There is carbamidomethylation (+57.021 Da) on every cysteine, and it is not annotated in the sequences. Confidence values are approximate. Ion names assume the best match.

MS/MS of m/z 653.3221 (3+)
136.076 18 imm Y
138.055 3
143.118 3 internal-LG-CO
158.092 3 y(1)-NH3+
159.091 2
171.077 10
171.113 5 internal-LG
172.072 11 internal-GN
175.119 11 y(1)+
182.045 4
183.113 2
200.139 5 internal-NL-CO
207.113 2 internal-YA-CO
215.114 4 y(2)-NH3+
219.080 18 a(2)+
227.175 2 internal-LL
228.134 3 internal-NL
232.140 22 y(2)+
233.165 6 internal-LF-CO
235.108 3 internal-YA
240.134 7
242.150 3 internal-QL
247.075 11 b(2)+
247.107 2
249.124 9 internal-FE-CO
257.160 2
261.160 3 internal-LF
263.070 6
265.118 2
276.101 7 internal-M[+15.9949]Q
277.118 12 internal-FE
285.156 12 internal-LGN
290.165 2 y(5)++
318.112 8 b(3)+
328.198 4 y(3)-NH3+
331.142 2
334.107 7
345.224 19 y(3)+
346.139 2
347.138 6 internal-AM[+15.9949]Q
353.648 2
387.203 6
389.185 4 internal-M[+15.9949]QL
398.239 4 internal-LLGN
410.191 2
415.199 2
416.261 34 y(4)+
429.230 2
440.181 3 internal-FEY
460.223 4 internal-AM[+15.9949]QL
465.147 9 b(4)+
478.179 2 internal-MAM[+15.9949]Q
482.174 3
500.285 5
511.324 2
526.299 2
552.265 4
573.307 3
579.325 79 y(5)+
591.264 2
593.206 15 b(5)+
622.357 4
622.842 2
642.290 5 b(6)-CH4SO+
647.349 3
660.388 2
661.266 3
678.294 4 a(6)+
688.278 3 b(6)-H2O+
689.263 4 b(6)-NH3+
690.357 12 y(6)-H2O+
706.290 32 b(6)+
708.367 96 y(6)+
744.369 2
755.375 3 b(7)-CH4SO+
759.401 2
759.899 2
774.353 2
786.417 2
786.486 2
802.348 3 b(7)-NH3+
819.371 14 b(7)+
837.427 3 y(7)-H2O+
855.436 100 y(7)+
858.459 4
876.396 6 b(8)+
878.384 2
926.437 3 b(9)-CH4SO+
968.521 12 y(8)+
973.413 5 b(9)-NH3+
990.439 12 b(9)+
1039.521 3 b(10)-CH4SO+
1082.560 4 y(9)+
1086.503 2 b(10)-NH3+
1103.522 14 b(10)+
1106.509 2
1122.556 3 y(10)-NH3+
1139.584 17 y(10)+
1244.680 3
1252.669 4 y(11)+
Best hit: DMAM[+15.9949]QLLGNLFEYALGR
Confidence in the match: 60%
Alternative assignments: DM[+15.9949]AMQLLGNLFEYALGR (confidence 40%)
Protein: Threonine synthase (thrC, Q0K9F9)
Protein positions: 125-141
Observed mass: 1956.944 Da

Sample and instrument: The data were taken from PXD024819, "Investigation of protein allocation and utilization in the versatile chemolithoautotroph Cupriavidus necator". Species: Cupriavidus necator H16. Conditions of this sample: strain: H16 (DSM 428); genome: GCA_000009285.2; material: whole cells; setting: chemostat steady state; medium: minimal medium, ammonium limitation (fructose carbon source); dilution rate: 0.20 per hour. Enzymatic digestion was performed using trypsin. The spectra come from Q Exactive HF, and fragmentation was by HCD.